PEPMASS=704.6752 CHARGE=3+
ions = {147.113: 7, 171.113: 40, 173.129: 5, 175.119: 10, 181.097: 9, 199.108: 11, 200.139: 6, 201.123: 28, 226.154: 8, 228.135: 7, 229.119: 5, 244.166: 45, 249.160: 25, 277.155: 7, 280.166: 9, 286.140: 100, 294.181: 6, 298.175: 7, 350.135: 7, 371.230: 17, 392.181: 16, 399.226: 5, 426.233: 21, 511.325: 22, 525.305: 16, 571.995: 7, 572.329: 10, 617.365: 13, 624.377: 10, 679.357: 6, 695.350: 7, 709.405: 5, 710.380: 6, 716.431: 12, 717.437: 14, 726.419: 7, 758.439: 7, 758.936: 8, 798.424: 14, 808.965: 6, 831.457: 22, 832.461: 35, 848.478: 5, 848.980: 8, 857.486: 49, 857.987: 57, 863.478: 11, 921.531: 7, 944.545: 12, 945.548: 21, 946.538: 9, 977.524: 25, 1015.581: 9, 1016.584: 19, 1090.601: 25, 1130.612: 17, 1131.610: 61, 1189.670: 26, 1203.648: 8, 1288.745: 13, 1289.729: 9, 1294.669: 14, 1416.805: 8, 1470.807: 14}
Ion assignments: 147.113 (y1 +K), 294.181 (y2 +F), 798.424 (y6), 277.155 (y2-NH3)
Proposed peptides:
  VLQQGDIGEC[+71.0371]AEPYMIFK | 0.60

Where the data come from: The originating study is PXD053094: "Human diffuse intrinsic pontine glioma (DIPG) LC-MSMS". This one is from Homo sapiens. The sample: material: anti-Flag immunoprecipitate from whole-cell lysate; extract: Flag affinity pull-down, SDS-PAGE gel bands. The protease here was trypsin. For these measurements the instrument was Q Exactive HF and fragmentation was done by HCD.